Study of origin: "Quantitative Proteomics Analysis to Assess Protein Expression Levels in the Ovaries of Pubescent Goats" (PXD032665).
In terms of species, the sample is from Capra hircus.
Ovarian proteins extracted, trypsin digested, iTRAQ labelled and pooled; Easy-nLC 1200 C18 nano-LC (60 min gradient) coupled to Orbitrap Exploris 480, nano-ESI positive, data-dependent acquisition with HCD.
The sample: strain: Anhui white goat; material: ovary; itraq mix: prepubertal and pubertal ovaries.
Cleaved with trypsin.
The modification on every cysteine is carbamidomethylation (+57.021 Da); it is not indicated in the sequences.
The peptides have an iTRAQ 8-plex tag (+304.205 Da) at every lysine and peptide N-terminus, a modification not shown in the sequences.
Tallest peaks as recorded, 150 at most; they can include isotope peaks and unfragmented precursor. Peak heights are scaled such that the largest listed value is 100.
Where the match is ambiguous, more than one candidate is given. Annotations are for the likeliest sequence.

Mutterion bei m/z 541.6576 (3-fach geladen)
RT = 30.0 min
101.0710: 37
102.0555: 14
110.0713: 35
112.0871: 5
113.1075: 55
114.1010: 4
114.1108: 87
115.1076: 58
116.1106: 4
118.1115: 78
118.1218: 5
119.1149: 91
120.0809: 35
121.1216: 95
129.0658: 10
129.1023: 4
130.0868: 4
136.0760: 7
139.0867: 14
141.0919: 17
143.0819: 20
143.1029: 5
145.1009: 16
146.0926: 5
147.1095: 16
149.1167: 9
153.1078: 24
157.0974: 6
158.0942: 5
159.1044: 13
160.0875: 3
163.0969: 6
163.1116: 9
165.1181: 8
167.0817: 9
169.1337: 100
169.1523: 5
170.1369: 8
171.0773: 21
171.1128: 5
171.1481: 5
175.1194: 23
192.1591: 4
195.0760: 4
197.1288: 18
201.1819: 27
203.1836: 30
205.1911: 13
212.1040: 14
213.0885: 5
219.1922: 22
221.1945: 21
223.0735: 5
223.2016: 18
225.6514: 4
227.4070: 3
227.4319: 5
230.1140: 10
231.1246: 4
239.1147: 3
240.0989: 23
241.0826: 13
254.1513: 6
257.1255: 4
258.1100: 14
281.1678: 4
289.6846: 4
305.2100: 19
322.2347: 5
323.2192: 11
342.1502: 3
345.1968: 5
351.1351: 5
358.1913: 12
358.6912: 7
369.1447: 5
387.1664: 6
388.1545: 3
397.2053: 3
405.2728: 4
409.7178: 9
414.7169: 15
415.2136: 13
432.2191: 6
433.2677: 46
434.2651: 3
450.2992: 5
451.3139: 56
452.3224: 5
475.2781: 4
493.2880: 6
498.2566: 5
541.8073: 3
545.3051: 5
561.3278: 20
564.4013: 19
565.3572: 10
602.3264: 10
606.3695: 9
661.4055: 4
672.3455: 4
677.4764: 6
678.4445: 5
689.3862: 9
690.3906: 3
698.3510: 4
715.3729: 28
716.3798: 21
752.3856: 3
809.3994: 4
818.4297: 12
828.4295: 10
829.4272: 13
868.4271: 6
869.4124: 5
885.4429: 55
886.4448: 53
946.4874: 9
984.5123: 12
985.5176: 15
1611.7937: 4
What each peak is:
451.3139 → y_1
564.4013 → y_2
677.4764 → y_3
433.2677 → b_1
561.3278 → b_2
689.3862 → b_3
818.4297 → b_4
946.4874 → b_5
405.2728 → a_1
101.0710 → imm. Q
102.0555 → imm. E
305.2100 → intact tag
113.1075 → tag reporter
114.1108 → tag reporter
115.1076 → tag reporter
116.1106 → tag reporter
118.1115 → tag reporter
118.1218 → tag reporter
119.1149 → tag reporter
121.1216 → tag reporter
690.3906 → b_3 isotope
Assignment: QQQEQLLK
Posterior probability: 0.90
Chemical formula: C57[13C]14H123N19[15N]2O21
Calculated monoisotopic mass: 1621.9613 Da
Error: -6.3 ppm
Matched intensity: 39%
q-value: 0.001
Neutral mass: 1621.951 Da
Order not fixed by the main ion series: none